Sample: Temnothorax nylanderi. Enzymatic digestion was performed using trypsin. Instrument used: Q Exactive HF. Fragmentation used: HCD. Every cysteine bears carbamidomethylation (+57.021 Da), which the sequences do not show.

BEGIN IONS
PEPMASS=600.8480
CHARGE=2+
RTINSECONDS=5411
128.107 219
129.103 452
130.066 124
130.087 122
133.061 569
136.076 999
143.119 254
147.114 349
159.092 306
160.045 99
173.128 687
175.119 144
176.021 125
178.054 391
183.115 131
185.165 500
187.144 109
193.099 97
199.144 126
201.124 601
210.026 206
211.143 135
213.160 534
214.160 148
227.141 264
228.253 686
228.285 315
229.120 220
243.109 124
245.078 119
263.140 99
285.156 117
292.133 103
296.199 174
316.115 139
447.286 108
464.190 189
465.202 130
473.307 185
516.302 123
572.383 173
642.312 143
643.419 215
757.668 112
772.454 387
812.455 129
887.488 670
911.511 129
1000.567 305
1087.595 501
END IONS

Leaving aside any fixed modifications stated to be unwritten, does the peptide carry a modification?
None.

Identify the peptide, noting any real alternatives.
#1 ISIDEAVNLVK, 0.99

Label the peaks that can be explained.
129.103 [y1-H2O], 130.087 [y1-NH3], 147.114 [y1], 173.128 [a2], 183.115 [b2-H2O], 201.124 [b2], 285.156 [int(AVN)], 296.199 [b3-H2O], 316.115 [int(DEA)], 473.307 [y4], 572.383 [y5], 643.419 [y6], 772.454 [y7], 887.488 [y8], 1000.567 [y9], 1087.595 [y10]

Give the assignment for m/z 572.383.
It is y5 at m/z 572.383: the last 5 residues (VNLVK), charge 1+.